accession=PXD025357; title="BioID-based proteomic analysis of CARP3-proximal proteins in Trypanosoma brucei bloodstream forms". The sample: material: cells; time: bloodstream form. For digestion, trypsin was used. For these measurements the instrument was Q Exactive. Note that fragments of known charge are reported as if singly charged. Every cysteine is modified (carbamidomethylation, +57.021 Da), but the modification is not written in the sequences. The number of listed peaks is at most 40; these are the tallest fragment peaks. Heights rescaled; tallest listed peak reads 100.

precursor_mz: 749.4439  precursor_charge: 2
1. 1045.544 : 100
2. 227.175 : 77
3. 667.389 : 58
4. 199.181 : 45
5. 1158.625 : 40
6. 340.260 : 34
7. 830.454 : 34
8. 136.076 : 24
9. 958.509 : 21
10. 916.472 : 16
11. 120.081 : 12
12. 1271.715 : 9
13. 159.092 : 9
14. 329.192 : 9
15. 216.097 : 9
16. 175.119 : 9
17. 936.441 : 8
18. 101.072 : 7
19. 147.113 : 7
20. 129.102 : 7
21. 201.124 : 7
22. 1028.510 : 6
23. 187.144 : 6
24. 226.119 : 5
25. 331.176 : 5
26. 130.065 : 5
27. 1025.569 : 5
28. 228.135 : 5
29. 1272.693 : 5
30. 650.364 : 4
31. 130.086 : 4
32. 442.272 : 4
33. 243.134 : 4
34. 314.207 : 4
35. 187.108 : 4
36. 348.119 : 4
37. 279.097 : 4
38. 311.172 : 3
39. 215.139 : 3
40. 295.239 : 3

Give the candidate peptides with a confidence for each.
1. LLLISQYPQLGPR	0.99

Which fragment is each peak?
y1 175.119
y3 329.192
y4 442.272
y6 667.389
y7 830.454
y8 958.509
y9 1045.544
y10 1158.625
y11 1271.715
b2 227.175
b3 340.260
y6-NH3 650.364
y9-NH3 1028.510
a2 199.181
int. IS 201.124
int. SQ 216.097
int. PQ 226.119
int. LIS 314.207
Imm-Q 101.072
Imm-Y 136.076

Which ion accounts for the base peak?
The peak at m/z 1045.544 comes from y9, that is, the last 9 residues (SQYPQLGPR), charge 1+.

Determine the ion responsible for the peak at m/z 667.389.
m/z 667.389 is identified as y6, representing the last 6 residues (PQLGPR), charge 1+.

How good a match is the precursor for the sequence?
Compared with the calculated m/z (749.4430), the error amounts to +1.2 ppm.